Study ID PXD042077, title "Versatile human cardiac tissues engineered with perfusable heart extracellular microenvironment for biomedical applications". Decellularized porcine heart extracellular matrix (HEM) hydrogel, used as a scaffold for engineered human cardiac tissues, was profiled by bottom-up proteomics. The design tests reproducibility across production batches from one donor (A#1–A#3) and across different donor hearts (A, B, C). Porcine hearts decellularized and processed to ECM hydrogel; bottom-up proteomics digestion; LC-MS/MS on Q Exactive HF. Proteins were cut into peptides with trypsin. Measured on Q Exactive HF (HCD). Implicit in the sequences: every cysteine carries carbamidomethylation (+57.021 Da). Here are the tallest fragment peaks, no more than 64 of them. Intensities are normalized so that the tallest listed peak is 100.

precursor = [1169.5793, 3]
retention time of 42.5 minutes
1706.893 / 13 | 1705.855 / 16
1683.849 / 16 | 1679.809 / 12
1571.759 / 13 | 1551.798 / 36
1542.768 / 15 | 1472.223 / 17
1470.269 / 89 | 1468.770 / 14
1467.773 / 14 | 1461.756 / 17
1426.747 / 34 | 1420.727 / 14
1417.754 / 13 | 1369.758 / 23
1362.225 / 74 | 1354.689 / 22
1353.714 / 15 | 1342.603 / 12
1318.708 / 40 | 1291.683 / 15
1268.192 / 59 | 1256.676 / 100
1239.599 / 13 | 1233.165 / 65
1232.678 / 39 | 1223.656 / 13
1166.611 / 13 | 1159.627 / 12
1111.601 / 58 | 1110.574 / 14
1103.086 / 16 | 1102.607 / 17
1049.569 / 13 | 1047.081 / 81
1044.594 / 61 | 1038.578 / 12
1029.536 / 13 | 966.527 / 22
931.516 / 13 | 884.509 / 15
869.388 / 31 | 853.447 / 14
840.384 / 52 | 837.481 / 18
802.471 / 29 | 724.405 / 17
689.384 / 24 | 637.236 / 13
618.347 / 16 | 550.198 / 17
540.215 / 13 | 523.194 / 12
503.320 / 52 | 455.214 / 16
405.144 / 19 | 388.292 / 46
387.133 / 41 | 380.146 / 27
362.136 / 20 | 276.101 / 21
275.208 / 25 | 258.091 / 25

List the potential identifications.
{"GMSEYSESTAEIEPVERLEIPDLELADDLKK": "high"}

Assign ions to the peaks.
258.091 b(3)-H2O, 275.208 y(2), 276.101 b(3), 362.136 int. SEY-H2O, 380.146 int. SEY, 387.133 b(4)-H2O, 388.292 y(3), 405.144 b(4), 455.214 int. EPVE, 503.320 y(4), 550.198 b(5)-H2O, 618.347 y(5), 637.236 b(6)-H2O, 689.384 y(6), 724.405 int. PVERLE, 802.471 y(7), 884.509 y(15)(2+), 931.516 y(8), 1038.578 y(18)-NH3(2+), 1044.594 y(9), 1047.081 y(18)(2+), 1102.607 y(19)-H2O(2+), 1103.086 y(19)-NH3(2+), 1111.601 y(19)(2+), 1159.627 y(10), 1223.656 y(21)-H2O(2+), 1232.678 y(21)(2+), 1256.676 y(11), 1268.192 y(22)(2+), 1318.708 y(23)(2+), 1353.714 y(24)-NH3(2+), 1362.225 y(24)(2+), 1369.758 y(12), 1417.754 y(25)-H2O(2+), 1426.747 y(25)(2+), 1461.756 y(26)-NH3(2+), 1470.269 y(26)(2+), 1542.768 y(27)-H2O(2+), 1551.798 y(27)(2+)

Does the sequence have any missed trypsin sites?
2, located after R17 and K30.